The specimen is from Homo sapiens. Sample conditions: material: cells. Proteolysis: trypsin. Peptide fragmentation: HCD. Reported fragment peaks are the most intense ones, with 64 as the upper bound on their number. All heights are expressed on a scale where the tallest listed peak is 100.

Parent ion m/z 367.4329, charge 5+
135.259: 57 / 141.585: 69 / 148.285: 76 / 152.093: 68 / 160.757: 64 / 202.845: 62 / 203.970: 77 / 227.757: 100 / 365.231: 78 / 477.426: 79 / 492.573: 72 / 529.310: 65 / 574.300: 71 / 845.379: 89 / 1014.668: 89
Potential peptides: none found